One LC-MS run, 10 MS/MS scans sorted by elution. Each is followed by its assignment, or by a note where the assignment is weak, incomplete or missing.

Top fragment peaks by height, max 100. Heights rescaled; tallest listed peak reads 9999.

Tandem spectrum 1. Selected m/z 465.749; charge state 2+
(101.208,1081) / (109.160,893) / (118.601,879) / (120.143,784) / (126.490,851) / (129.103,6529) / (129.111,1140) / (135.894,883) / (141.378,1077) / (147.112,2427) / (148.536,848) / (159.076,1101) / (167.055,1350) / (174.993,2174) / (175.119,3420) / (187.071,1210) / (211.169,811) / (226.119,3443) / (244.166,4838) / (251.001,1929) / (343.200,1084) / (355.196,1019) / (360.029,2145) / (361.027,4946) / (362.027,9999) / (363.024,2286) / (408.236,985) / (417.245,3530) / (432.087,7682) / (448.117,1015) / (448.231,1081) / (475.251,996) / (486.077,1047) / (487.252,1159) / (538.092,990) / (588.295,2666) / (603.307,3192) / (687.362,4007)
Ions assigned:
ion	m/z
y1-H2O	129.103
y1	147.112
b2-H2O	226.119
y2	244.166
b3	343.200
y3-H2O	355.196
y7++	408.236
y4	487.252
y5	588.295
y6	687.362
Peptide candidates:
#1 DKVTNEPK (prob. 0.95)
Monoisotopic mass: 929.4818 Da; Observed mass: 929.483 Da

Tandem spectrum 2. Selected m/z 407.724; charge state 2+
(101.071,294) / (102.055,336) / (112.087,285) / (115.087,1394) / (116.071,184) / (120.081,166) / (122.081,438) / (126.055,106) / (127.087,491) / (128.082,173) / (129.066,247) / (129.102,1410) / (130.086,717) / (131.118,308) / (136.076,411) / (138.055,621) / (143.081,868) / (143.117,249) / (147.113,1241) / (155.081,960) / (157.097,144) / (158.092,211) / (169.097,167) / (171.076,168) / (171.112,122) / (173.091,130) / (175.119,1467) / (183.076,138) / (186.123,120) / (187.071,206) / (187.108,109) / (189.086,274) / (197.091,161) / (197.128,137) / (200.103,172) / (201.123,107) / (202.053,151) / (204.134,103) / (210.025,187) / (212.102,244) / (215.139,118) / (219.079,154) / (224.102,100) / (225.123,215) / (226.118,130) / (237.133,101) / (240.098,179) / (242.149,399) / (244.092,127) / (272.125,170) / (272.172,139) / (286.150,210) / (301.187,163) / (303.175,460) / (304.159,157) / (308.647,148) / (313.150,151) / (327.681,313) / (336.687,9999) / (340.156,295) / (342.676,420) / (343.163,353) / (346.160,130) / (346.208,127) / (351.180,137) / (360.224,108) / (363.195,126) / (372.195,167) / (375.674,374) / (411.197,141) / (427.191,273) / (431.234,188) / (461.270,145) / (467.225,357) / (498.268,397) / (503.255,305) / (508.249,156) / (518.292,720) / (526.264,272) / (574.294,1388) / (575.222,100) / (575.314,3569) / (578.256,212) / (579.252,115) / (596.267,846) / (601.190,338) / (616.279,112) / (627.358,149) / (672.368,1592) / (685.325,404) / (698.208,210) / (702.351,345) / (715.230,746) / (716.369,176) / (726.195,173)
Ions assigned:
ion	m/z
a2	115.087
int. PG-CO	127.087
y1-H2O	129.102
y1-NH3	130.086
b2	143.081
y1	147.113
int. PG	155.081
int. GV	157.097
int. AP	169.097
int. PGG	212.102
int. APG	226.118
int. PGGT	313.150
y8-H2O++	327.681
y8++	336.687
y4	360.224
int. PGGTGG	427.191
y5	461.270
y6	518.292
y7	575.314
y8	672.368
Peptide candidates:
#1 AAPGGTGGVK (prob. 0.95)
Monoisotopic mass: 813.4345 Da; Observed mass: 813.433 Da

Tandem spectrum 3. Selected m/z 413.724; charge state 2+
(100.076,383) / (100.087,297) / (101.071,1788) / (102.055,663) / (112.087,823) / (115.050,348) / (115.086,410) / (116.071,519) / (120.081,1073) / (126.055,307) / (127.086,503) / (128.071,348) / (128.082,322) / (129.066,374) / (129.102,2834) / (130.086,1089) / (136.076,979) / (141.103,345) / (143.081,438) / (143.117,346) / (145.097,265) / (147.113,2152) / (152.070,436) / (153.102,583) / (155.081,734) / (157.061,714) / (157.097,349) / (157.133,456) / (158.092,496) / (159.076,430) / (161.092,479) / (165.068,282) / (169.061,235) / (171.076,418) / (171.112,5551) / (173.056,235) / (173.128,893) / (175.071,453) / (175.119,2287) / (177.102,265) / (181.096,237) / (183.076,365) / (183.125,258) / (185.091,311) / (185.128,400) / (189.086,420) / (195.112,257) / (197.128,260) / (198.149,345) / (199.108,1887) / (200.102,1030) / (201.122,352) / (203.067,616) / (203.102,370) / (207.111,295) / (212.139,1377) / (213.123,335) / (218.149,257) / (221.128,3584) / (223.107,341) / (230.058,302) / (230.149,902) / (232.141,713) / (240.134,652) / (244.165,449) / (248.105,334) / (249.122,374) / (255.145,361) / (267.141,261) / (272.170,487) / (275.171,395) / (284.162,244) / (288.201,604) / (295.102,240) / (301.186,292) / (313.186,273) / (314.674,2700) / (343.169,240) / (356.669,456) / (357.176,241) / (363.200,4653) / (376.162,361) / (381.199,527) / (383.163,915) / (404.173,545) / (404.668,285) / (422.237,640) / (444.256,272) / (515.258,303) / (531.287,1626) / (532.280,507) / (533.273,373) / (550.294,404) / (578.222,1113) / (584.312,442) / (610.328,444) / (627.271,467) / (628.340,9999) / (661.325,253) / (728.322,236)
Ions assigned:
ion	m/z
imm(R-NH3)	112.087
y1-NH3	158.092
a2	171.112
y1	175.119
b2-H2O	181.096
b2	199.108
y2-NH3	255.145
y2	272.170
y6++	314.674
int. PSAT	357.176
y7++	363.200
y4	444.256
y5	531.287
y6-H2O	610.328
y6	628.340
Peptide candidates:
#1 TPPSATPR (prob. 0.95)
Monoisotopic mass: 825.4345 Da; Observed mass: 825.433 Da

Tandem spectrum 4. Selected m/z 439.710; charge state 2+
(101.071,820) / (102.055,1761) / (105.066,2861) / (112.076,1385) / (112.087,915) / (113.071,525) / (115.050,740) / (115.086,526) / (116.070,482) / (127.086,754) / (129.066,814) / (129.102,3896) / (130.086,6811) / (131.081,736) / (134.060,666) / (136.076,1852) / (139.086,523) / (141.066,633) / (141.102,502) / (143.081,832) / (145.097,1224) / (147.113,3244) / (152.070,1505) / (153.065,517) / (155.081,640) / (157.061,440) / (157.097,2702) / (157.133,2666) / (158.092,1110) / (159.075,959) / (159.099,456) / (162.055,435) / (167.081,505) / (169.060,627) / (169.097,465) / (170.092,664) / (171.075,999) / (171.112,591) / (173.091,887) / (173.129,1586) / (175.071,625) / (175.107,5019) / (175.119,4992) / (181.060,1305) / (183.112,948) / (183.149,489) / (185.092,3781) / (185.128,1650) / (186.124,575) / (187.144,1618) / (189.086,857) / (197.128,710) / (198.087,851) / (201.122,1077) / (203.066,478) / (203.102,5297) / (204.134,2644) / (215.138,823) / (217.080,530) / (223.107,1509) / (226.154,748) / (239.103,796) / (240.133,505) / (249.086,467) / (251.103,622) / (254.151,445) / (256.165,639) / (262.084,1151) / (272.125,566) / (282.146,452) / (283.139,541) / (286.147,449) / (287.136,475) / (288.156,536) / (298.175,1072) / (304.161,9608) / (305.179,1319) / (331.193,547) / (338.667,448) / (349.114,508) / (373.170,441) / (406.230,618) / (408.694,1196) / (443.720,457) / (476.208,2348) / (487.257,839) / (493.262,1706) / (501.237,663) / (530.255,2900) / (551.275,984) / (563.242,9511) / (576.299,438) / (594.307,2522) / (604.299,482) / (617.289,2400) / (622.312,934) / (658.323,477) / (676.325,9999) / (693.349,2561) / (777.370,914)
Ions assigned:
ion	m/z
imm(E)	102.055
y1-H2O	129.102
y1-NH3	130.086
y1	147.113
a2	175.107
b2-H2O	185.092
b2	203.102
y3	331.193
y6++	338.667
y6	676.325
y7	777.370
Peptide candidates:
#1 TTTEDPSK (prob. 0.25)
#2 anything else (prob. 0.75)
Observed mass: 877.405 Da

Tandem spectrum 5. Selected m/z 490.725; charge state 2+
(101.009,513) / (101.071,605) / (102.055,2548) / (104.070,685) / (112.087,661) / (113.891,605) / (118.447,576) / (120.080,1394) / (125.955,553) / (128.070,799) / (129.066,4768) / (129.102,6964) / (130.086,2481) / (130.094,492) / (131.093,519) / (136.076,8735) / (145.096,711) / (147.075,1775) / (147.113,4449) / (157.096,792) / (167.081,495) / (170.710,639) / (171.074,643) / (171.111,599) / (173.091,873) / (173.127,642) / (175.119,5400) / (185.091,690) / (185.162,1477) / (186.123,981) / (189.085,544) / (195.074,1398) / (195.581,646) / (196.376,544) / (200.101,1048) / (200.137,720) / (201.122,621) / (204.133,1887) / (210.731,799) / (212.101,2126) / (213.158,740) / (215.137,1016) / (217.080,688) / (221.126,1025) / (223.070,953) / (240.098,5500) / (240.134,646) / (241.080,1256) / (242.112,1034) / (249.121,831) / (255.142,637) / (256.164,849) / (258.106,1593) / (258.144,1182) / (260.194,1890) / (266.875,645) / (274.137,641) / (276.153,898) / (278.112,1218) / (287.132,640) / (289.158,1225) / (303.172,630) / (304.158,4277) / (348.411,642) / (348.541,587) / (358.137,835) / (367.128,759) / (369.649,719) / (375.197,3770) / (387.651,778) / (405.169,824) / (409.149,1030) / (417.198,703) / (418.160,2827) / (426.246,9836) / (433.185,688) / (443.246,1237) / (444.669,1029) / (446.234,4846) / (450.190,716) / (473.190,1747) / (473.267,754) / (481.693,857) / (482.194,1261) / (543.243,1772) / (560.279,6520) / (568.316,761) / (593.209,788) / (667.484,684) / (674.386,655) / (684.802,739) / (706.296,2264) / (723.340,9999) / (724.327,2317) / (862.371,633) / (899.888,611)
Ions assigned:
ion	m/z
imm(Q)	101.071
a1	102.055
imm(R-NH3)	112.087
imm(Y)	136.076
y1	175.119
b2-H2O	240.098
b2-NH3	241.080
b2	258.106
y2-NH3	287.132
y2	304.158
y3	375.197
y7-H2O++	417.198
y4	446.234
y5-NH3	543.243
y5	560.279
y6	723.340
Peptide candidates:
#1 EQYNAAER (prob. 0.95)
Monoisotopic mass: 979.4359 Da; Observed mass: 979.435 Da

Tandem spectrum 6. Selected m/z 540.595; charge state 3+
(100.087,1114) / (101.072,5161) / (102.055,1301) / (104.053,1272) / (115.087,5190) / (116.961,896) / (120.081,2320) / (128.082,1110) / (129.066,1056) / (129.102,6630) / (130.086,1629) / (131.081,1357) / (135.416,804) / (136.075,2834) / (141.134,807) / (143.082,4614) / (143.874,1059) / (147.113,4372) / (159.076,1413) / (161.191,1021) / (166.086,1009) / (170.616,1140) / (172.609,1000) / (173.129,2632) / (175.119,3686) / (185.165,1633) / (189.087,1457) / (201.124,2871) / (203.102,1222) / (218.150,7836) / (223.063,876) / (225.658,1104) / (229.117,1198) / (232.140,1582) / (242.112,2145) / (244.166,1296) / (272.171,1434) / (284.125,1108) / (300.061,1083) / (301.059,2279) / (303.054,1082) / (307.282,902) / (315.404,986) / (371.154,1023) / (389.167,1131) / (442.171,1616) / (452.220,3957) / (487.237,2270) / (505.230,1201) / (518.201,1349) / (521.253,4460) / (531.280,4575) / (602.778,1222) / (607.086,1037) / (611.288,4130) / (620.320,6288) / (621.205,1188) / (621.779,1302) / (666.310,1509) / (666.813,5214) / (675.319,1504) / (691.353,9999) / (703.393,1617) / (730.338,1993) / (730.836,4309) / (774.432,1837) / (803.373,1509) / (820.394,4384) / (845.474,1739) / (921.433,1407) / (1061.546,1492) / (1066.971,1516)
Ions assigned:
ion	m/z
imm(Q)	101.072
imm(E)	102.055
a2	115.087
y1-H2O	129.102
y1-NH3	130.086
b2	143.082
y1	147.113
y2-NH3	201.124
y2	218.150
y10++	531.280
y11-NH3++	602.778
y11++	611.288
y12-H2O++	666.310
y12-NH3++	666.813
y12++	675.319
y6	703.393
y13-H2O++	730.338
y13-NH3++	730.836
y7	774.432
y8	845.474
y10	1061.546
Peptide candidates:
#1 AAQQC[+57.0215]SEAALKEDAK (prob. 0.99)
Monoisotopic mass: 1618.7621 Da; Observed mass: 1618.763 Da

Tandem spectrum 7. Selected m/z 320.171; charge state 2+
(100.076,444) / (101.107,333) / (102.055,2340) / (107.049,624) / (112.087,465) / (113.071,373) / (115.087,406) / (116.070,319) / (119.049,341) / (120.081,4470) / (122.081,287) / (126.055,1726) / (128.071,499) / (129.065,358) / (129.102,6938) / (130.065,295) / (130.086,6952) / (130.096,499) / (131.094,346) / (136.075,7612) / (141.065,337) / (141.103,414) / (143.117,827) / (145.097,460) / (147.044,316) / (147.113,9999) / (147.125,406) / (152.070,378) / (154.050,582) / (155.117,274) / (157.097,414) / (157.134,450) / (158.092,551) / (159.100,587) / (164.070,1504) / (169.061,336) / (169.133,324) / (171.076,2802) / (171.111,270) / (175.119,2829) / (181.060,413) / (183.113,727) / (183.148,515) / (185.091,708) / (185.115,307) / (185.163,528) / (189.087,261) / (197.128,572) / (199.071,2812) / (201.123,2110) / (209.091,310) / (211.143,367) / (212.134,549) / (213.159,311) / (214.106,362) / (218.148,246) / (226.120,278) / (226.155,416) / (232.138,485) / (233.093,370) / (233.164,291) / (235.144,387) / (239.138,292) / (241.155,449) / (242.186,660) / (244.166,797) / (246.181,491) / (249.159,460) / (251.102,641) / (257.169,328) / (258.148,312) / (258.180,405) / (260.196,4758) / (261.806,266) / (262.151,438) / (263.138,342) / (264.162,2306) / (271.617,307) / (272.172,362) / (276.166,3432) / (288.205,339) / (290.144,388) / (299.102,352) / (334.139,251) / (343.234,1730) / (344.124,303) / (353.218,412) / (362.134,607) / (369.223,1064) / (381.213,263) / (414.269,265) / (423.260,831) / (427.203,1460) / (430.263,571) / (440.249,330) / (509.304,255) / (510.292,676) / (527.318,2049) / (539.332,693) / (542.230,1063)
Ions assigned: none
Peptide candidates: unknown
Observed mass: 638.327 Da

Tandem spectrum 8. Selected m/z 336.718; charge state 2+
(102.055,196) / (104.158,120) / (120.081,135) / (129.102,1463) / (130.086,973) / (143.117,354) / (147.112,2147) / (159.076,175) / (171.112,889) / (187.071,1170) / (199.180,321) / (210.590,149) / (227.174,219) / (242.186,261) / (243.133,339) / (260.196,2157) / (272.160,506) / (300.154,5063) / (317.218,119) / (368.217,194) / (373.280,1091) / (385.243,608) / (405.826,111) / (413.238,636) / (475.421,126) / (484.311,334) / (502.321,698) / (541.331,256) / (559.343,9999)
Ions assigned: none
Peptide candidates: no reliable match
Observed mass: 671.421 Da

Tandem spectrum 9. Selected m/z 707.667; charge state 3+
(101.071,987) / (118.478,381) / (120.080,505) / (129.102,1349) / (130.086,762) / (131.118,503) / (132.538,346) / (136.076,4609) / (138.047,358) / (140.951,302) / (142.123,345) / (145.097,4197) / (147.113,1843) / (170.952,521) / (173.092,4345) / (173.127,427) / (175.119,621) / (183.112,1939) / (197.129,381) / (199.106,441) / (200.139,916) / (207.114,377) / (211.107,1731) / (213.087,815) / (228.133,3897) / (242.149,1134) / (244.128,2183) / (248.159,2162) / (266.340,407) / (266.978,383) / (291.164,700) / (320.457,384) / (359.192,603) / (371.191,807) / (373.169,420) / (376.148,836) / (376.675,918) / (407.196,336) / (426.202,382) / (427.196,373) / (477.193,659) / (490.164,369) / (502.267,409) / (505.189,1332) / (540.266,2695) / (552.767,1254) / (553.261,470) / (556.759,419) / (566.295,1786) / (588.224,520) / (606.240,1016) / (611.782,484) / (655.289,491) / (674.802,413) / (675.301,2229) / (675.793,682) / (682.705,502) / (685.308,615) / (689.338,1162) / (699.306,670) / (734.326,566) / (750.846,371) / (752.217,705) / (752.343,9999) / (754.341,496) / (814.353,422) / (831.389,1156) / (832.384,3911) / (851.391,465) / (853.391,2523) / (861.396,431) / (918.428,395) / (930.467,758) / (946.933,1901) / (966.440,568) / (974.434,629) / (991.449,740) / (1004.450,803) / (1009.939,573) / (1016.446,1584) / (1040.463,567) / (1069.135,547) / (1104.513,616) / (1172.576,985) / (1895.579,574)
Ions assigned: none
Peptide candidates: unassigned
Observed mass: 2119.979 Da

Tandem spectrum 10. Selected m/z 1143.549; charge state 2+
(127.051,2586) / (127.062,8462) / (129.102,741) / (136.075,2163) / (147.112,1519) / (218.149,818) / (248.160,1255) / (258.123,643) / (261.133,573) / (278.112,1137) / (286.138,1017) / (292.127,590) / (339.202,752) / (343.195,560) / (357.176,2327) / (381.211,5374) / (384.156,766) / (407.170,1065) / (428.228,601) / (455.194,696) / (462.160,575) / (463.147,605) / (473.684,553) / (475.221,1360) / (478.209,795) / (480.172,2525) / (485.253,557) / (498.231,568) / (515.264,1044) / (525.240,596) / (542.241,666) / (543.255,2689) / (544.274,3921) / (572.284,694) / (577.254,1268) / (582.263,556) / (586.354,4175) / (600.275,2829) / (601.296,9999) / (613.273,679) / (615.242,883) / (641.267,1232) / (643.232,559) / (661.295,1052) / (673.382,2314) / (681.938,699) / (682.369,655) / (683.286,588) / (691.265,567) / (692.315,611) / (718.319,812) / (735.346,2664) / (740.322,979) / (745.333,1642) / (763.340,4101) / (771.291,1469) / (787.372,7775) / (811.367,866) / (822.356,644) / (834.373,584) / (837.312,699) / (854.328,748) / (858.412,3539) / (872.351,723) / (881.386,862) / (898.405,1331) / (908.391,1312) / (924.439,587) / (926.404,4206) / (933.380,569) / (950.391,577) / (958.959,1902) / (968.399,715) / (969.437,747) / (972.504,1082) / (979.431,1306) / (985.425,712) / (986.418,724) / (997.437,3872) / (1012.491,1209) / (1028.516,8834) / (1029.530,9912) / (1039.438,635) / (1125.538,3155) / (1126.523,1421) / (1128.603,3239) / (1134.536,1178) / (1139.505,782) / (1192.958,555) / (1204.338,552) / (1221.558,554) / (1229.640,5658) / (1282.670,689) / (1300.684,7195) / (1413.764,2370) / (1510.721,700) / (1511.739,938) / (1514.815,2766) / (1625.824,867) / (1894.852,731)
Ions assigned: none
Peptide candidates: no reliable match
Observed mass: 2285.083 Da

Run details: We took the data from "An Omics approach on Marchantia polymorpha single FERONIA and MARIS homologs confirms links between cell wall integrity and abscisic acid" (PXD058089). Sample origin: Marchantia polymorpha. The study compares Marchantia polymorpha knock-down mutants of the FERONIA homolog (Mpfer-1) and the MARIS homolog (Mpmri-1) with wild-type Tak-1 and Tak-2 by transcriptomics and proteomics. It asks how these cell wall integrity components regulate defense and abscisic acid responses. Sample conditions: run type: fraction series; material: thallus with rhizoids; pooled conditions: Tak-1, Tak-2, Mpfer-1, Mpmri-1; extract: strong cation exchange fractionation; fraction: SCX fraction 5. Cleaved with trypsin. Data were collected with HCD fragmentation on Q Exactive Plus.